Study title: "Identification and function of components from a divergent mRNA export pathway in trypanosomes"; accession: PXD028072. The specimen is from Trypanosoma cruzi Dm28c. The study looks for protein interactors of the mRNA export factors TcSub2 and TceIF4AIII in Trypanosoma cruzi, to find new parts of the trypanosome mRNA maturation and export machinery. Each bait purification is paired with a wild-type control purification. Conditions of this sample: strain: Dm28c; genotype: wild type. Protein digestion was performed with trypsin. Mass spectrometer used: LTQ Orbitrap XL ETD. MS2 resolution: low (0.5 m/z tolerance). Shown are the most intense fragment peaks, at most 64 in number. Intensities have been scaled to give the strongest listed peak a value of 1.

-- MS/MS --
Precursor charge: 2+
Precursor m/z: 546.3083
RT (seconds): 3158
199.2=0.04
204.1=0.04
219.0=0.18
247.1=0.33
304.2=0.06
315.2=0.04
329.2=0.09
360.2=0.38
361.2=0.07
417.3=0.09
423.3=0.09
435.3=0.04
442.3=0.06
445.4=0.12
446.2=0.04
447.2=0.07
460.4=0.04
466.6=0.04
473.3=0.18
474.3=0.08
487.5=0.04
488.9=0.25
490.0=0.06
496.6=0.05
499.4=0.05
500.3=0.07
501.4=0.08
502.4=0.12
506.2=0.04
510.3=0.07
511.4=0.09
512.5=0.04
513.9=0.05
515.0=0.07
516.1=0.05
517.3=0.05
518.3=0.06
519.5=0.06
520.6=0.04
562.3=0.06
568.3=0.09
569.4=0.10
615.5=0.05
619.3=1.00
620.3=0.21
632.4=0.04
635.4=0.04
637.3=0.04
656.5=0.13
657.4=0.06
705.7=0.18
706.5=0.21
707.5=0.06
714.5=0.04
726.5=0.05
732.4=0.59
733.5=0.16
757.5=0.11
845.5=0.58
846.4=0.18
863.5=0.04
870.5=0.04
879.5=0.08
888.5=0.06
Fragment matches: y2 +GK = 204.1, y5 +SGV = 447.2, y6 +D = 562.3, y7 +G = 619.3, y8 +L = 732.4, y9 +L = 845.5, y9²⁺ = 423.3, b2 +VF = 247.1, b4 +LL = 473.3, b9 = 888.5, b9-H2O = 870.5, a2 = 219.0, a4 = 445.4, y4 or b3 = 360.2, b4+i = 474.3, y7+i = 620.3, y8+i = 733.5, y9+i = 846.4
Proposed sequence: VFLLGDSGVGK [0.99]
Formula: C50H82N12O15 | Bonds covered: 6 of 10 | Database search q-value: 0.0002 | Protein match: Small GTP-binding protein Rab18 (TCDM_11609, V5D027) | Residues the ladder does not order: V1-F2, S7-V9, G10-K11